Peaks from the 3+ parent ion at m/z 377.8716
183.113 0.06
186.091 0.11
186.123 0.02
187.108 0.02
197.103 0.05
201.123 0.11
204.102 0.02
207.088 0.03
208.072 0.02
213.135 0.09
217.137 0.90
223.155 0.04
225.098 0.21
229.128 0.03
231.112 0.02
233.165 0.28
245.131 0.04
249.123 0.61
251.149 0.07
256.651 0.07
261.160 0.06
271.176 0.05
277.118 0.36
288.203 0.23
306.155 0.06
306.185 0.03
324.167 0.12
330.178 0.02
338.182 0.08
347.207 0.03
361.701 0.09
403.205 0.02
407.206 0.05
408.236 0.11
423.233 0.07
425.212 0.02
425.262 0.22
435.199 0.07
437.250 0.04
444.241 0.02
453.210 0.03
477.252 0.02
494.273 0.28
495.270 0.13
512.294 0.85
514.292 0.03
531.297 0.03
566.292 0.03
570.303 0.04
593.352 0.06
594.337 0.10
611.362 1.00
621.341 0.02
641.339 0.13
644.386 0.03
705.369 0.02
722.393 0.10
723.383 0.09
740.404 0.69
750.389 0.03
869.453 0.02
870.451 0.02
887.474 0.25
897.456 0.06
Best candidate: MIFEVSHLR
How sure: almost certain
Alternatives: -
Modifications: none; Molecular formula: C51H82N14O13S; Theoretical neutral mass: 1130.5906 Da; Mass error: +2.0 ppm; Intensity explained: 84%; Bonds covered: 6 of 8
Ion assignments:
int(VS): 187.108
int(SH-CO): 197.103
int(SH-H2O): 207.088
y3++: 213.135
a2+: 217.137
int(HL-CO): 223.155
int(SH): 225.098
int(IF-CO): 233.165
b2+: 245.131
int(FE-CO): 249.123
int(HL): 251.149
y4++: 256.651
int(IF): 261.160
y2-NH3+: 271.176
int(FE): 277.118
y2+: 288.203
int(VSH-H2O): 306.155
y5++: 306.185
int(VSH): 324.167
int(SHL): 338.182
y6-H2O++: 361.701
y3-NH3+: 408.236
y3+: 425.262
int(VSHL): 437.250
y7++: 444.241
int(EVSH): 453.210
y4-NH3+: 495.270
y4+: 512.294
y5-H2O+: 593.352
y5-NH3+: 594.337
y5+: 611.362
y6-H2O+: 722.393
y6-NH3+: 723.383
y6+: 740.404
y7-NH3+: 870.451
y7+: 887.474

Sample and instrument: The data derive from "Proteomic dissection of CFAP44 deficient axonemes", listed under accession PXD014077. Species sampled: Leishmania mexicana MHOM/GT/2001/U1103. Conditions of this sample: strain: MHOM/GT/2001/U1103 Cas9 T7; material: flagellar skeletons (axonemes) of promastigotes; genotype: parental (Cas9 T7); extract: detergent- and salt-insoluble flagellar skeleton fraction. The protease here was trypsin. Note that the data were acquired on Q Exactive with HCD fragmentation.